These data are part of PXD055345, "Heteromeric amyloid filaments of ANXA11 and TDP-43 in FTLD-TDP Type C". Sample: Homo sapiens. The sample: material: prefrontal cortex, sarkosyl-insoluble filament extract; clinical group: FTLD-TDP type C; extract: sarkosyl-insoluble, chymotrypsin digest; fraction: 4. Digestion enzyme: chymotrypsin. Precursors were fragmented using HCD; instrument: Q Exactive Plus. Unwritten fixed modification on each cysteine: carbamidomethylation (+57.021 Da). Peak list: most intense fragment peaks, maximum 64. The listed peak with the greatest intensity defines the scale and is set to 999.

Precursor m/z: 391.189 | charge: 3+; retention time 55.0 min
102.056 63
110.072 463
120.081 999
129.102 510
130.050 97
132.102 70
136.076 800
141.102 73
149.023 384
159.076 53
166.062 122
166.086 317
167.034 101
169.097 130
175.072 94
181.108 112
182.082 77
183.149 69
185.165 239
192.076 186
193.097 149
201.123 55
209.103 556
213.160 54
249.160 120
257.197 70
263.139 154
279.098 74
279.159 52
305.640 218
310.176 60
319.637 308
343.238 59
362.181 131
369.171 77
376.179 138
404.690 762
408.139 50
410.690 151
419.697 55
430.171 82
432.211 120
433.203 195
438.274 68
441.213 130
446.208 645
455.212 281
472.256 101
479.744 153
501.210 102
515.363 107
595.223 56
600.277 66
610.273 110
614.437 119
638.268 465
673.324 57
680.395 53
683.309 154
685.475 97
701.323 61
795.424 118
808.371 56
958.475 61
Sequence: AHYEHLGTPF
Probability: 0.99
Modified residues: none; Cleavages seen: 7 of 9; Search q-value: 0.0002; Protein's organism: Homo sapiens; Order not shown by the fragments: A1-H2, Y3-E4
Fragment matches: {"imm. E": 102.06, "imm. H": 110.07, "imm. F": 120.08, "imm. Y": 136.08, "int(GT)": 159.08, "y1+": 166.09, "a2+": 181.11, "b2+": 209.10, "y2+": 263.14, "b5++": 319.64, "b6++": 376.18, "b7++": 404.69, "int(HYE)": 430.17, "b8-H2O++": 446.21, "b8++": 455.21, "b4+": 501.21, "a5+": 610.27, "b5+": 638.27, "b7+": 808.37}